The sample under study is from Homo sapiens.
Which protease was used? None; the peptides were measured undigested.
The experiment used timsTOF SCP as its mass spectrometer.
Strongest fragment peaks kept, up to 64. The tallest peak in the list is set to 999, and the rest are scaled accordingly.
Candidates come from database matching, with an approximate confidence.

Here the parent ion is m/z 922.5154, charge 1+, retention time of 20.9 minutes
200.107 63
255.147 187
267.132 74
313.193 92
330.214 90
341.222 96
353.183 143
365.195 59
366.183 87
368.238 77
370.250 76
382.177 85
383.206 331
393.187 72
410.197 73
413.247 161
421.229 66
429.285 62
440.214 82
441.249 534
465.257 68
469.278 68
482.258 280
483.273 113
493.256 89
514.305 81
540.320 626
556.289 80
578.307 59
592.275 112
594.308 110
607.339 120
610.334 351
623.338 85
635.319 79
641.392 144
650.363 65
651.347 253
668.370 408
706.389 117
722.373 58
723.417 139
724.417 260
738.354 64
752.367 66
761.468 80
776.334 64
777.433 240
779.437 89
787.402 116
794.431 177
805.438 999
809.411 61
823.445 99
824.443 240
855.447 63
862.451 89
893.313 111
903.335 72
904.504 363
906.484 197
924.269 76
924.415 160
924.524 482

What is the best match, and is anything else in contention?
AQIQVQHV - 99%

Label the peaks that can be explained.
y2 (255.147); y3 (383.206); y5 (610.334); y6 (723.417); b2 (200.107); b3 (313.193); b4 (441.249); b5 (540.320); b6 (668.370); b7 (805.438); y3-H2O (365.195); y4-NH3 (465.257); y6-NH3 (706.389); b6-H2O (650.363); b6-NH3 (651.347); a4 (413.247); a7 (777.433); precursor-H2O (904.504); int IQV (341.222); int QIQV (469.278); int QVQH (493.256)

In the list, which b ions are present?
b2, b3, b4, b5, b6 and b7.